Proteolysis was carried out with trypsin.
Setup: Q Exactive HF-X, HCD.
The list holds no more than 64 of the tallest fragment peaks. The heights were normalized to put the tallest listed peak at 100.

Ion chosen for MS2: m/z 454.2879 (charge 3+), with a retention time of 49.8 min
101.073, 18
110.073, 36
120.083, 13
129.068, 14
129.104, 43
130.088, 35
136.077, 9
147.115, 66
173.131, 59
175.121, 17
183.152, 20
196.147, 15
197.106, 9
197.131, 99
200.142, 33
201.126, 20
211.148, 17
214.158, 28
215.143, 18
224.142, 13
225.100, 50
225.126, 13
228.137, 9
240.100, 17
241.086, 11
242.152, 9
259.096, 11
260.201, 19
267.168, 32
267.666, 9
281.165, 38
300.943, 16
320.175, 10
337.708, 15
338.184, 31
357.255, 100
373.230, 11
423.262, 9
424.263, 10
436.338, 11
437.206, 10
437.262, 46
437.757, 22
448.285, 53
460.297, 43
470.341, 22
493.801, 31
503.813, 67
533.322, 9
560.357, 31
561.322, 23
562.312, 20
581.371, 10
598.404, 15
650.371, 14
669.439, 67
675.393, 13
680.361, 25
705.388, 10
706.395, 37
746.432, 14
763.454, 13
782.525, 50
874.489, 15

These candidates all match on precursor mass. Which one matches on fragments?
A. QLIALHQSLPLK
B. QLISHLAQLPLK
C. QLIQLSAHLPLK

Answer: B
Looking at matched b and y ions, we get 7 for A, 12 for B and 7 for C.

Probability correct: 99%
Assignments: y1 147.115; y2 260.201; y3 357.255; y4 470.341; y5 598.404; y6 669.439; y7 782.525; y8^2 460.297; y9^2 503.813; y10^2 560.357; b2 242.152; b7 763.454; y1-H2O 129.104; y1-NH3 130.088; y5-NH3 581.371; b2-H2O 224.142; b2-NH3 225.126; b4-H2O 424.263; b5-H2O 561.322; b5-NH3 562.312; b5-H2O^2 281.165; b6-NH3 675.393; b6-H2O^2 337.708; b7-NH3 746.432; b7-H2O^2 373.230; b8-NH3 874.489; b9-H2O^2 493.801; a1 101.073; a2 214.158; prec-H2O^3 448.285; IS-CO internal 173.131; LP-CO internal 183.152; SH-CO internal 197.106; IS internal 201.126; LP internal 211.148; SH internal 225.100; Imm-H 110.073